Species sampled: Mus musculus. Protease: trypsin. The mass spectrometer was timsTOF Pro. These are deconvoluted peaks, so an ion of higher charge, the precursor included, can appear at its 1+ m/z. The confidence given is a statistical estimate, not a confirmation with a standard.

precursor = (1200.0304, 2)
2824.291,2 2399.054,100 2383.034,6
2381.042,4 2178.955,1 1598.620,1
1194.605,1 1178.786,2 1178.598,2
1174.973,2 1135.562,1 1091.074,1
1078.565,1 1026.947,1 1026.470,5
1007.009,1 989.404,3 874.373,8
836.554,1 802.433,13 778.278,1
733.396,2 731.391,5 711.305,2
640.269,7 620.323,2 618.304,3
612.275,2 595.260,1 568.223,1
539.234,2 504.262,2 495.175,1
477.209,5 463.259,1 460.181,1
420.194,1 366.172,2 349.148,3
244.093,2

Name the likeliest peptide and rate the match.
GYQQYAYDGC[Carbamidomethyl]DYIALNEDLK
P(correct): 99%

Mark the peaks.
{"b3": 349.148, "b4-NH3": 460.181, "b4": 477.209, "y4": 504.262, "a5": 612.275, "y5": 618.304, "b5": 640.269, "b6": 711.305, "y6": 731.391, "y7": 802.433, "b7": 874.373, "b8": 989.404, "y9": 1078.565, "y18": 2178.955}

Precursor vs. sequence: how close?
Calculated m/z 1200.0284 implies an error of +1.6 ppm.

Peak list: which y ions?
y4, y5, y6, y7, y9 and y18.